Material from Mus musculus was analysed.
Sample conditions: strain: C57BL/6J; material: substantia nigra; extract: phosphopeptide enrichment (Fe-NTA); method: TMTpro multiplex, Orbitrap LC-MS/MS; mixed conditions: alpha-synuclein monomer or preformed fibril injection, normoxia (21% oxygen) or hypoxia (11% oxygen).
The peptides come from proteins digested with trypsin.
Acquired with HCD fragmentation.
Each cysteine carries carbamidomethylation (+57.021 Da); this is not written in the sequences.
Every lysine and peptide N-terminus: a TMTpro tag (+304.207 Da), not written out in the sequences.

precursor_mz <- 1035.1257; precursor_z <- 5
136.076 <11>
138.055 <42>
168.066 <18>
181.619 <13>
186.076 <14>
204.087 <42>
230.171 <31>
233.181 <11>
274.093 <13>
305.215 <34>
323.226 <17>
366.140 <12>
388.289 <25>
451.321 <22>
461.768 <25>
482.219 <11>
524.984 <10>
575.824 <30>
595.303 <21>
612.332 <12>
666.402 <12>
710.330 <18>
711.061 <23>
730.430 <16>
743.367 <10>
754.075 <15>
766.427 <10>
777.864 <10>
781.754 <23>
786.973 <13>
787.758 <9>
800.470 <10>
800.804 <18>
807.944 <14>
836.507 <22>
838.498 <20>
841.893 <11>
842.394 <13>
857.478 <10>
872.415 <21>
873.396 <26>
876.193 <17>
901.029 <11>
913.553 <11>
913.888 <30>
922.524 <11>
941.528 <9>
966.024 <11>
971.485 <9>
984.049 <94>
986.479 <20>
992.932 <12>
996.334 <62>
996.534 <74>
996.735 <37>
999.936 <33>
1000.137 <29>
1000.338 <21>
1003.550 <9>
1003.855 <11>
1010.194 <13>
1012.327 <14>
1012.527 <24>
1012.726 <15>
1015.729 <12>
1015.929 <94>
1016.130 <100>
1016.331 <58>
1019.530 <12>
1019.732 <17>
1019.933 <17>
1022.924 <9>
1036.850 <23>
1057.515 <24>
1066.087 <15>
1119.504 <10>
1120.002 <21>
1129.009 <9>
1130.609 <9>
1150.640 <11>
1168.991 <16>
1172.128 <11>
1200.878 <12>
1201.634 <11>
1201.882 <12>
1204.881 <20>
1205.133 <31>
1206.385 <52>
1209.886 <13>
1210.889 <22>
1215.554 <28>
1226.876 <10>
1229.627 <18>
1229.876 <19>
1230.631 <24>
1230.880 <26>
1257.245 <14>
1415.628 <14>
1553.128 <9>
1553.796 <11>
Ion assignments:
984.049  y15^2
305.215  cleaved tag
575.824  y7^2
913.888  y19^3+i
1215.554  b8
461.768  y5^2
451.321  y1
872.415  b5
1229.627  y26^3
800.804  y16^3+i
807.944  y11^2
842.394  b12-98^2+i
612.332  b3
1150.640  y7
136.076  imm. Y
922.524  y5
913.553  y19^3
841.893  b12-98^2
777.864  b11-98^2
857.478  y12^2
743.367  b4
800.470  y16^3
766.427  y4
971.485  b6
Sequence: GSYMEVEDNRS[+79.9663]QVET[+79.9663]EDLILKPGVVHVIDIDRGEEK - strong
Bonds covered: 15 of 35; Source protein: Aquaporin-4 (Aqp4, P55088); Residues: 275-310; Species: Mus musculus; Observed mass: 5170.592 Da